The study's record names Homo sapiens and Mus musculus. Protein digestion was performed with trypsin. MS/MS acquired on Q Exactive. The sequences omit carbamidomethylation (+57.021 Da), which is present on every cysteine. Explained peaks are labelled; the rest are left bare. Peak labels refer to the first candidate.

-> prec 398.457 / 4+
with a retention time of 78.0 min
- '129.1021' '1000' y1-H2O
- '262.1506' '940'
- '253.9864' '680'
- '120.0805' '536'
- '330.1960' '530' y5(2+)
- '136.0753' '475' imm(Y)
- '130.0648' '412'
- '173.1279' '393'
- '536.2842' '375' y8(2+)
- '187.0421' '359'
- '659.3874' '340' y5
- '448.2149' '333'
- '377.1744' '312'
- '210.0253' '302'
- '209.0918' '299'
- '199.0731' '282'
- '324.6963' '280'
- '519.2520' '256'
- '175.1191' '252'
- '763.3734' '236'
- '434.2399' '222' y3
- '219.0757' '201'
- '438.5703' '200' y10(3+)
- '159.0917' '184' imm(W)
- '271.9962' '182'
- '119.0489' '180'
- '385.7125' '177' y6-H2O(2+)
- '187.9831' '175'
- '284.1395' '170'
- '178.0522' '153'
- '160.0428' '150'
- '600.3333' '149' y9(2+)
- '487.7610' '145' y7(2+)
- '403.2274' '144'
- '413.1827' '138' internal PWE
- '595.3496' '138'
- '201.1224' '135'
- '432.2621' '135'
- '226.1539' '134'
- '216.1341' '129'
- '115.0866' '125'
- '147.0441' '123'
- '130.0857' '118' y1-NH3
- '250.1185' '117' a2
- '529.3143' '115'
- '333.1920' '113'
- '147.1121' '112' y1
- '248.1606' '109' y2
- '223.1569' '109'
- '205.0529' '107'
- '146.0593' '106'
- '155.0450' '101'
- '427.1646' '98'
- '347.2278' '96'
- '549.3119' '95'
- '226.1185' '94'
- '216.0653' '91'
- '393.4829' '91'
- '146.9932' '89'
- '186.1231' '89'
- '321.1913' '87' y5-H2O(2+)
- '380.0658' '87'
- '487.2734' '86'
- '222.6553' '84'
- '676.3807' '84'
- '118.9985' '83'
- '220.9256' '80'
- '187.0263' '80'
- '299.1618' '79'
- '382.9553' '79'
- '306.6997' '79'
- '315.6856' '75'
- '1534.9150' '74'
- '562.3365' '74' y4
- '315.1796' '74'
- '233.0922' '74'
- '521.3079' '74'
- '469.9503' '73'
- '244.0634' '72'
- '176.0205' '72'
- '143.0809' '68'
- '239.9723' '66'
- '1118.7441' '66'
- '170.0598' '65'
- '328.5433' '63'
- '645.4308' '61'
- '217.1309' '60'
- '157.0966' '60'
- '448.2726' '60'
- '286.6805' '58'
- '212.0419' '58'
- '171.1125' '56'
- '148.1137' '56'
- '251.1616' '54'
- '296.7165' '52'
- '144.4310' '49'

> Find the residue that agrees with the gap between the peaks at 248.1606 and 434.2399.
The spacing comes out at 186.0793. That corresponds to tryptophan (W), residue mass 186.0793.

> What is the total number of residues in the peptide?
12 residues.

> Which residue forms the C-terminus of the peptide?
K = lysine.

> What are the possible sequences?
NYNKPWEPKWTK
Assignment confidence: confident